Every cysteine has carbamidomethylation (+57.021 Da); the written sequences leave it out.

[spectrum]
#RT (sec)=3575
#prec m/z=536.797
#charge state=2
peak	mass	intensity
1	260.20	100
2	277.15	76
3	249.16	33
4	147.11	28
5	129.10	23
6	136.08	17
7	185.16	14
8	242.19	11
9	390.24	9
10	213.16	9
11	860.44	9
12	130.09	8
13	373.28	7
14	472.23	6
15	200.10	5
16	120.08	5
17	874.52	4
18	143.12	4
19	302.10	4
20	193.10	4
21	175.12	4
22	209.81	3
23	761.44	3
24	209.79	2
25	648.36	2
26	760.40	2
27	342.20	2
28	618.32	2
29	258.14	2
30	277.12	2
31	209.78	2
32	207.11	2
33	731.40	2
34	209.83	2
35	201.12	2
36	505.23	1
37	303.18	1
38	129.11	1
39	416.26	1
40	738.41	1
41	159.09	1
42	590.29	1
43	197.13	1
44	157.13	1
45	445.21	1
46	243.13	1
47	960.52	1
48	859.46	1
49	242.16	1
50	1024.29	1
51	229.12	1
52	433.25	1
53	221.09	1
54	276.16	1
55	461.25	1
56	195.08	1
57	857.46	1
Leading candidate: IVEILNDEK
Match probability: 99%
Chemical formula: C47H81N11O17
Calculated mass: 1071.5812 Da
Share of listed intensity explained: 23%
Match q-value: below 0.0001
Source protein: Ribosomal protein L11 methyltransferase (prmA, A0A3S6QPD0)
Species: Liquorilactobacillus hordei
Observed mass: 1071.579 Da
Order taken from the database: I1-V2, N6-D7
Peak annotations: {"129.10": "y1-H2O", "130.09": "y1-NH3", "147.11": "y1", "185.16": "a2", "213.16": "b2", "258.14": "y2-H2O", "276.16": "y2", "342.20": "b3", "505.23": "y4", "731.40": "y6", "860.44": "y7"}

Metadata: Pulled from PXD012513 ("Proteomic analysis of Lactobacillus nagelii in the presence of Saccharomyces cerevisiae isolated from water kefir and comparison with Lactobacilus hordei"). Label-free proteomics of water kefir lactic acid bacteria (Lactobacillus nagelii and Lactobacillus hordei) grown alone or in co-culture with Saccharomyces cerevisiae, to predict metabolic exchange between bacteria and yeast. Cultures were grown in water kefir medium for 10 h in triplicate; this dataset holds a single-culture L. hordei run. Proteins were subjected to digestion with trypsin. MS instrument: Q Exactive HF | fragmentation: HCD.